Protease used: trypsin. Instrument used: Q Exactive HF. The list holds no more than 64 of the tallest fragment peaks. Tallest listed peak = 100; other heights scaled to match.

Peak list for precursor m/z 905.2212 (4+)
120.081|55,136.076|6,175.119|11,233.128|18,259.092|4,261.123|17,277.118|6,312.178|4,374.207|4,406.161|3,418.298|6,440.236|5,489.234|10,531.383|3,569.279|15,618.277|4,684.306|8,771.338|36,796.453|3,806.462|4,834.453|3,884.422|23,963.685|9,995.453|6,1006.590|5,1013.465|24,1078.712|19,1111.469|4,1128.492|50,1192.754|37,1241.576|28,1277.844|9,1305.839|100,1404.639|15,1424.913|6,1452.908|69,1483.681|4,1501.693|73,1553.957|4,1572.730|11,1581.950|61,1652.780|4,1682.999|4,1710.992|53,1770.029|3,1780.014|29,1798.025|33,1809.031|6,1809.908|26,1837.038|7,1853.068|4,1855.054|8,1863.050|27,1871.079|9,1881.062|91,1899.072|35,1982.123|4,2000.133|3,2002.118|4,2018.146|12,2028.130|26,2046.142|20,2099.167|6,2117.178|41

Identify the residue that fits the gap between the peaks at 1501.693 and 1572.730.
The interval measures 71.037 and matches alanine (A), residue mass 71.037.

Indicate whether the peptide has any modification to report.
Yes, this peptide has a TMTpro tag on the N-terminus and a TMTpro tag on K3.

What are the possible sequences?
1. [+304.2071]-LIK[+304.2071]DNLFEESTFAPYIDELSDEQHR | 0.99

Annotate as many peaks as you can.
y1 175.119, y2 312.178, y3 440.236, y4 569.279, y5 684.306, y6 771.338, y7 884.422, y8 1013.465, y9 1128.492, y10 1241.576, y11 1404.639, y12 1501.693, y13 1572.730, b1 418.298, b2 531.383, b3 963.685, b4 1078.712, b5 1192.754, b6 1305.839, b7 1452.908, b8 1581.950, b9 1710.992, b10 1798.025, b11 1899.072, b12 2046.142, b13 2117.178, y8-H2O 995.453, y9-NH3 1111.469, y12-H2O 1483.681, b10-H2O 1780.014, b11-H2O 1881.062, b12-H2O 2028.130, b13-H2O 2099.167, a6 1277.844, a7 1424.913, a8 1553.957, a9 1682.999, a10 1770.029, a11 1871.079, a12 2018.146, internal PY-CO 233.128, internal EE 259.092, internal PY 261.123, internal FE 277.118, internal PYI 374.207, internal FEE 406.161, internal PYID 489.234, internal PYIDE 618.277, Imm-F 120.081, Imm-Y 136.076

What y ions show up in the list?
y1, y2, y3, y4, y5, y6, y7, y8, y9, y10, y11, y12 and y13.

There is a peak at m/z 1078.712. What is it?
Ion b4 is the peak at m/z 1078.712: the first 4 residues (LIKD), charge 1+.

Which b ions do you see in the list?
b1, b2, b3, b4, b5, b6, b7, b8, b9, b10, b11, b12 and b13.